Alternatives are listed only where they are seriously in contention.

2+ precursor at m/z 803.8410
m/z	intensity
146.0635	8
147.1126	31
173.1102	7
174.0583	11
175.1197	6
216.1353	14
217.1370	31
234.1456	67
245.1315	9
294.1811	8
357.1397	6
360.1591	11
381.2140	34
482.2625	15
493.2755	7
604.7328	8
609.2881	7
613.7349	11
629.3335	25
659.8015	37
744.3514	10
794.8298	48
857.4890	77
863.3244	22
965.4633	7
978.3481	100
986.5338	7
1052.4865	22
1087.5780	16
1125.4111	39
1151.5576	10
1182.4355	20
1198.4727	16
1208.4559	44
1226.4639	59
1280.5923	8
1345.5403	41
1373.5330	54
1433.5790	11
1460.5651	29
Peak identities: 147.1126 (y1 +K) | 234.1456 (y2 +S) | 381.2140 (y3 +F) | 482.2625 (y4 +T) | 629.3335 (y5 +F) | 744.3514 (y6 +D) | 659.8015 (y11(2+)) | 174.0583 (b1 +[Acetyl]-M) | 863.3244 (b7) | 978.3481 (b8 +D) | 1125.4111 (b9 +F) | 1226.4639 (b10 +T) | 613.7349 (b10(2+)) | 1373.5330 (b11 +F) | 1460.5651 (b12 +S) | 216.1353 (y2-18) | 1208.4559 (b10-18) | 604.7328 (b10-18(2+)) | 146.0635 (a1) | 1198.4727 (a10) | 1345.5403 (a11) | 794.8298 (precursor-18(2+))
Peptide: [Acetyl]-MDTSRDDDFTFSK [high, 99%]
Modified residues: acetylation on the N-terminus | Molecular formula: C67H99N17O27S | Error: +3.6 ppm | Share of listed intensity explained: 73% | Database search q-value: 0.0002

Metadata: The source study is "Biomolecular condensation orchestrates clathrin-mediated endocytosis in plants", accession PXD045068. Species: Arabidopsis thaliana. Sample details: strain: PSB-D; material: cell suspension culture. Proteolysis: trypsin. Note that the instrument was Q Exactive.